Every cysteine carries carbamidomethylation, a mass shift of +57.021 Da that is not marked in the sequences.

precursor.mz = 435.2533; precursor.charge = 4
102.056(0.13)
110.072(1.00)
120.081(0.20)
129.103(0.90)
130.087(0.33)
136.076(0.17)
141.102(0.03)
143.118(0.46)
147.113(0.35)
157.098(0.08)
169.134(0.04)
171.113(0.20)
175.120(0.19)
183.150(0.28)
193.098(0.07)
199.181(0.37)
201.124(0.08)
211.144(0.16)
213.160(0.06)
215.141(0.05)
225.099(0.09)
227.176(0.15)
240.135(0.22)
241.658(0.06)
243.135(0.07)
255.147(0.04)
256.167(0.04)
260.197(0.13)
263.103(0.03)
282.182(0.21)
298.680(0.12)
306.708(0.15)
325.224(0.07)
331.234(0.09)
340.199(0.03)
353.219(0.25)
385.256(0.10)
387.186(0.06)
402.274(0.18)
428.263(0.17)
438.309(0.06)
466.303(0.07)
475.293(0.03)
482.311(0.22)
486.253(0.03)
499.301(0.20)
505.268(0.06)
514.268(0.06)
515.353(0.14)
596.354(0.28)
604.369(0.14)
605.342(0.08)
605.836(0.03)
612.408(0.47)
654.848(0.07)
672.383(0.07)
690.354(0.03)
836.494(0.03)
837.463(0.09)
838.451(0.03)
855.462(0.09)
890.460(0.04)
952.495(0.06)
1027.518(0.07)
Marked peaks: 147.113 y1+ +K, 260.197 y2+ +L, 331.234 y3+ +A, 402.274 y4+ +A, 515.353 y5+ +I, 612.408 y6+ +P, 306.708 y6++, 836.494 y8+ +SH, 475.293 y9++ +L, 157.098 b2+ +VG, 130.087 y1-NH3+, 129.103 a2+, 143.118 int. GL-CO, 171.113 int. GL, 183.150 int. PI-CO, 201.124 int. LS, 211.144 int. PI, 215.141 int. LE-CO, 225.099 int. SH, 243.135 int. LE, 256.167 int. IAA, 263.103 int. FD, 282.182 int. PIA, 353.219 int. PIAA, 466.303 int. PIAAL, 102.056 imm(E), 110.072 imm(H), 120.081 imm(F)
Peptide matches:
1) VGLEKFDLSHPIAALK, 0.99
Mods: none | Calculated monoisotopic mass: 1736.9825 Da | Matched intensity: 63% | Backbone bonds with an ion: 9 of 15 | From protein: Homoserine dehydrogenase (NCU03935, Q7RZC2)

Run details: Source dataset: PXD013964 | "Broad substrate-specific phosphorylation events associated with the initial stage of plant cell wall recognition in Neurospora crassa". The sample originates from Neurospora crassa. Recorded for this sample: strain: FGSC 2489; genotype: wild type; medium: Vogel's salts, pre-grown on 2% sucrose; treatment: D-xylose; dose: 2 mM; time: 2 minute. Proteins were proteolysed with trypsin. Spectra from Q Exactive.